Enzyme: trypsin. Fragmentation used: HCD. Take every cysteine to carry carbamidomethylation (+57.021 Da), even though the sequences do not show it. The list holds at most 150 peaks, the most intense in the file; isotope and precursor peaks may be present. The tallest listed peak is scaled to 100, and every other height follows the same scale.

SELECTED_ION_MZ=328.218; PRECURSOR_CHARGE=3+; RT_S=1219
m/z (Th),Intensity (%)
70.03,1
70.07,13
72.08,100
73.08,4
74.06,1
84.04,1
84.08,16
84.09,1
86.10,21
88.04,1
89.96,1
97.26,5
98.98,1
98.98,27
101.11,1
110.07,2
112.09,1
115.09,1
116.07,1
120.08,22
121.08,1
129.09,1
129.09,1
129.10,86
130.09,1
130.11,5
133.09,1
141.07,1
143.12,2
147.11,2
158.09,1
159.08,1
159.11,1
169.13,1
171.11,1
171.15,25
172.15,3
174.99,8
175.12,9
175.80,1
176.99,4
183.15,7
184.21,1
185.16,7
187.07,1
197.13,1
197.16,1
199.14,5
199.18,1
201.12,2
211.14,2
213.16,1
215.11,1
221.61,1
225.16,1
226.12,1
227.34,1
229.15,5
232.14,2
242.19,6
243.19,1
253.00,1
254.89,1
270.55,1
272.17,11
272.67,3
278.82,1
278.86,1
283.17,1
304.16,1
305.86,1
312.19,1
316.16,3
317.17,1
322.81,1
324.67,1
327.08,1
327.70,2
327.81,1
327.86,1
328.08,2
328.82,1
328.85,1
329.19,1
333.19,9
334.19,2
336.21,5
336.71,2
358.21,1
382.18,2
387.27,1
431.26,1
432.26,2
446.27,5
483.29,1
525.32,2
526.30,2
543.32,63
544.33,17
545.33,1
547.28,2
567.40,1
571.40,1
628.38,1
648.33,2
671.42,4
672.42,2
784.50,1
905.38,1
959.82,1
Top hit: VVLKPITGR (secure)
Formula: C45H83N13O11 | Calculated monoisotopic mass: 981.6335 Da | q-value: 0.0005 | Measured neutral mass: 981.632 Da
Interpreted peaks: 72.08 = imm(V) | 543.32 = y5 | 171.15 = a2 | 86.10 = imm(L/I) | 544.33 = y5 isotope | 84.08 = imm(K-NH3) | 70.07 = imm(P) | 272.17 = y5 2+ | 333.19 = y3 | 175.12 = y1 | 185.16 = int. VL-CO | 183.15 = int. PI-CO | 242.19 = int. LK | 336.21 = y6 2+ | 446.27 = y4 | 199.14 = b2 | 671.42 = y6 | 73.08 = imm(V) isotope | 272.67 = y5 2+ isotope | 316.16 = y3-NH3 | 172.15 = a2 isotope | 526.30 = y5-NH3 | 672.42 = y6 isotope | 232.14 = y2 | 211.14 = int. PI | 336.71 = y6 2+ isotope | 525.32 = y5-H2O | 334.19 = y3 isotope | 74.06 = imm(T) | 545.33 = y5 2nd isotope | 112.09 = imm(R-NH3) | 159.08 = int. TG | 141.07 = int. TG-H2O | 213.16 = int. VL | 101.11 = imm(K) | 312.19 = int. PIT | 784.50 = y7 | 158.09 = y1-NH3 | 317.17 = y3-NH3 isotope | 243.19 = int. LK isotope | 215.11 = y2-NH3